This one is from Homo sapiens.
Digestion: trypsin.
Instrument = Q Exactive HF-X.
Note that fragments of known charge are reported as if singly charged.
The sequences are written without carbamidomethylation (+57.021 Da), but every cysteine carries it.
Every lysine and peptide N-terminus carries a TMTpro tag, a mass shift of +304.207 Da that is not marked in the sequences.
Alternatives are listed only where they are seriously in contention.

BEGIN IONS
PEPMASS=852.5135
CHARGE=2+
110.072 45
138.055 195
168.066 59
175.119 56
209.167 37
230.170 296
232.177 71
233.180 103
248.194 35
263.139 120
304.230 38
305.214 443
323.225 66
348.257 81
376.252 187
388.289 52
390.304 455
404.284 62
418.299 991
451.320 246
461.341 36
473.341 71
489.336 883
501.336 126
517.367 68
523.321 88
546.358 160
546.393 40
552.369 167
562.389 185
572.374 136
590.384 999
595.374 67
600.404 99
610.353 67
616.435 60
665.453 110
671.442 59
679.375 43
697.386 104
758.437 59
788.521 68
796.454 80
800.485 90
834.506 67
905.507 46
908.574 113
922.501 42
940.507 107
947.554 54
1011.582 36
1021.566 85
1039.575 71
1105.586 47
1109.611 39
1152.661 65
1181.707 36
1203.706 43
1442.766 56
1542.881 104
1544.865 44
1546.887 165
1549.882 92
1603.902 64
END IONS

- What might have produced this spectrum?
  AFSSVGSVITK
Match confidence: 99%

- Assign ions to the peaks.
  451.320: y1, 552.369: y2, 665.453: y3, 908.574: y6, 1181.707: y9, 376.252: b1, 523.321: b2, 610.353: b3, 697.386: b4, 796.454: b5, 940.507: b7, 1039.575: b8, 1152.661: b9, 679.375: b4-H2O, 922.501: b7-H2O, 1021.566: b8-H2O, 348.257: a1, 1011.582: a8, 305.214: tag ion

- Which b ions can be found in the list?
  b1, b2, b3, b4, b5, b7, b8 and b9.

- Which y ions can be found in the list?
  y1, y2, y3, y6 and y9.

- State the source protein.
  Tumor protein D52 (TPD52, P55327), residues 153 to 163.